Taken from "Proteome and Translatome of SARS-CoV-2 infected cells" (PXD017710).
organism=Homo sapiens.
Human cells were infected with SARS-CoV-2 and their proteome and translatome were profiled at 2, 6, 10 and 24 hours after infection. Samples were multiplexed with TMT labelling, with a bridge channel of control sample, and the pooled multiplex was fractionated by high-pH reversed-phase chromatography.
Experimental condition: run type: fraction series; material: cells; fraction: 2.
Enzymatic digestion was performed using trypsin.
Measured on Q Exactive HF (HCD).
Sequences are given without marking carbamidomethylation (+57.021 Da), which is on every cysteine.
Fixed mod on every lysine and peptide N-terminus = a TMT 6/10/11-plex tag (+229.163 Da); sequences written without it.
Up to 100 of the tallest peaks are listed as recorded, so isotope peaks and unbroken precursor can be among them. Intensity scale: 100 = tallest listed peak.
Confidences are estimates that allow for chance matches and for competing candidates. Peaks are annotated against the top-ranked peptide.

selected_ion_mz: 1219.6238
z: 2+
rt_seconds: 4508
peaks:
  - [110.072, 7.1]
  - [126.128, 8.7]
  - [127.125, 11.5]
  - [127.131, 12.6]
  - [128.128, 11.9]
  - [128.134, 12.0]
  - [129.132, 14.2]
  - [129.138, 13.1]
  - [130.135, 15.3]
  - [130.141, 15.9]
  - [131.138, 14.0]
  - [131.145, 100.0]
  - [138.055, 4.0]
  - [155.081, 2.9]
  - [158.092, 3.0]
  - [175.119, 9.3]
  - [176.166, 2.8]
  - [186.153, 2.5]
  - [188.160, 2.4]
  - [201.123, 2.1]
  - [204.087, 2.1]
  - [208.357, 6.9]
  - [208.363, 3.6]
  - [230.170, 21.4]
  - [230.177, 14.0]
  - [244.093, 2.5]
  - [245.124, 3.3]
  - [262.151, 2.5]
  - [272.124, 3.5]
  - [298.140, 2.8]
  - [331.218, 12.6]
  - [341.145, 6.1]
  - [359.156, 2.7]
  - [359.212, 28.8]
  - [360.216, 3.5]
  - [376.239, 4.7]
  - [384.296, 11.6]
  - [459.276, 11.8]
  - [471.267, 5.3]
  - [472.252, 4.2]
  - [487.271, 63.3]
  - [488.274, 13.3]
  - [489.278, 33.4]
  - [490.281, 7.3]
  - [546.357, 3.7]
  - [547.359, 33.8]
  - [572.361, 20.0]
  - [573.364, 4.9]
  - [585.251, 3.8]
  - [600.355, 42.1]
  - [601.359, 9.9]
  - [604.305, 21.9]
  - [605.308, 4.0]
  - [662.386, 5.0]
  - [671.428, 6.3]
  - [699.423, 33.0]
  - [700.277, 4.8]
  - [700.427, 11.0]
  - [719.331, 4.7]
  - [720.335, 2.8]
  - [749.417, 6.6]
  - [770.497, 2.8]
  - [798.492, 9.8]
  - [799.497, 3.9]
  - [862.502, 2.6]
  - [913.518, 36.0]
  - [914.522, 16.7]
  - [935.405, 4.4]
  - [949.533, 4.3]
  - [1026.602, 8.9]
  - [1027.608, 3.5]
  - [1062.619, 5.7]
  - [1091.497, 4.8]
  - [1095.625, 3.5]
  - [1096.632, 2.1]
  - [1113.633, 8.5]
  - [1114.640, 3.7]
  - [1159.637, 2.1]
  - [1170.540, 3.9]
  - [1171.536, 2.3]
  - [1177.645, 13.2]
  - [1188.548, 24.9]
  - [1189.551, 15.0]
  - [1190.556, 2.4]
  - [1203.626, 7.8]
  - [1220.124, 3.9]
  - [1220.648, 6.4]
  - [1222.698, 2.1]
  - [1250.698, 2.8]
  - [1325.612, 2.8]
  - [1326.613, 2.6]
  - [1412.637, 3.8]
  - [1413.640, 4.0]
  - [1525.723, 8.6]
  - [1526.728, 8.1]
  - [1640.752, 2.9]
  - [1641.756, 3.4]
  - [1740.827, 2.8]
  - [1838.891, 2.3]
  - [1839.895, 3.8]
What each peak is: 175.119 y1 +R, 262.151 y2 +S, 489.278 y4 +QV, 604.305 y5 +D, 719.331 y6 +D, 935.405 y8 +SE, 1091.497 y10 +GV, 1188.548 y11 +P, 1325.612 y12 +H, 1412.637 y13 +S, 1525.723 y14 +L, 1640.752 y15 +D, 1838.891 y17 +VV, 359.212 b1 +E, 487.271 b2 +Q, 600.355 b3 +I, 699.423 b4 +V, 798.492 b5 +V, 913.518 b6 +D, 1026.602 b7 +L, 1113.633 b8 +S, 1250.698 b9 +H, 158.092 y1-NH3, 245.124 y2-NH3, 471.267 y4-H2O, 472.252 y4-NH3, 1170.540 y11-H2O, 1095.625 b8-H2O, 331.218 a1, 459.276 a2, 572.361 a3, 671.428 a4, 770.497 a5, 1222.698 a9, 155.081 int. PG, 201.123 int. LS, 244.093 int. DQ, 585.251 int. PGVSED, 110.072 imm. H, 230.170 cleaved tag, 126.128 tag reporter, 127.125 tag reporter, 127.131 tag reporter, 128.128 tag reporter, 128.134 tag reporter, 129.132 tag reporter, 129.138 tag reporter, 130.135 tag reporter, 130.141 tag reporter, 131.138 tag reporter, 131.145 tag reporter, 360.216 b1 isotope, 488.274 b2 isotope, 490.281 y4 isotope, 573.364 a3 isotope, 601.359 b3 isotope, 605.308 y5 isotope, 700.427 b4 isotope, 720.335 y6 isotope, 799.497 b5 isotope, 914.522 b6 isotope, 1027.608 b7 isotope, 1096.632 b8-H2O isotope, 1114.640 b8 isotope, 1171.536 y11-H2O isotope, 1189.551 y11 isotope, 1190.556 y11 2nd isotope, 1326.613 y12 isotope, 1413.640 y13 isotope, 1526.728 y14 isotope, 1641.756 y15 isotope, 1839.895 y17 isotope
Match: EQIVVDLSHPGVSEDDQVSR, probability 99%
Precursor mass error: +1.7 ppm | Protein match: UDP-glucose 6-dehydrogenase (UGDH, O60701) | Residues: 374-393 | Taxon: Homo sapiens | Neutral mass: 2437.233 Da | Order taken from the database: G11-V12, S13-E14, Q17-V18